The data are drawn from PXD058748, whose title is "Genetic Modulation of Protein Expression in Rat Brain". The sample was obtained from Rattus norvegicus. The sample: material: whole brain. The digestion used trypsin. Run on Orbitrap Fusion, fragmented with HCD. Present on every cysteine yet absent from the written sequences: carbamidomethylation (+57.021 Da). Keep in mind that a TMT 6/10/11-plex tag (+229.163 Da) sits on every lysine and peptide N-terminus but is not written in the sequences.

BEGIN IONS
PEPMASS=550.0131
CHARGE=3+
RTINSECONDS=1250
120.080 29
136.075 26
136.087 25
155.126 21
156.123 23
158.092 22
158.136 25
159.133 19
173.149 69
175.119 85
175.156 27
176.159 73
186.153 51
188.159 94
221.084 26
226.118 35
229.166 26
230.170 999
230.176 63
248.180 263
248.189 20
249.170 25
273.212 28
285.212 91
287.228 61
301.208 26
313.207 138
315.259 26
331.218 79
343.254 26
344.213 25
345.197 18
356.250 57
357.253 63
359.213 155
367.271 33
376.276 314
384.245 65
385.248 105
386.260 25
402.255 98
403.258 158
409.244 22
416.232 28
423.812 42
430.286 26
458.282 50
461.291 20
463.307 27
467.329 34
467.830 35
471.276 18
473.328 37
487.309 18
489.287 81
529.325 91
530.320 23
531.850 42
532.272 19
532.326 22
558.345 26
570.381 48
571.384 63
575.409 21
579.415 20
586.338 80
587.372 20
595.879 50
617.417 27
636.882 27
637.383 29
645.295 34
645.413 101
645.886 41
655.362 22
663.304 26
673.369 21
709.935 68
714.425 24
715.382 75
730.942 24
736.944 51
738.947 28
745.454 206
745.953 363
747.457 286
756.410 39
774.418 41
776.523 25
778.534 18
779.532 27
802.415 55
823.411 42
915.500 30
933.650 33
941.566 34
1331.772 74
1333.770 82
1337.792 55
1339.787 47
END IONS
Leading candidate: EVQESLKK
Reliability: firm
Mass error: -0.1 ppm
Cleavages seen: 7 of 7
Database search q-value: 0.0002
From protein: Histone-lysine N-methyltransferase SMYD3 (Smyd3, Q4V8B9)
Residues: 285-292
Species: Rattus norvegicus
Precursor neutral mass: 1647.017 Da
Residues whose order the peaks leave open: none
Peaks accounted for:
230.170	intact tag
331.218	a_1
359.213	b_1
367.271	y_2^2+
376.276	y_1
423.812	y_3^2+
430.286	a_2
458.282	b_2
467.329	y_4^2+
467.830	y_4^2+ iso1
531.850	y_5^2+
558.345	a_3
586.338	b_3
587.372	y_6-NH3^2+
595.879	y_6^2+
636.882	b_7^2+
637.383	b_7^2+ iso1
645.413	y_7^2+
715.382	b_4
774.418	a_5
802.415	b_5
915.500	b_6
933.650	y_4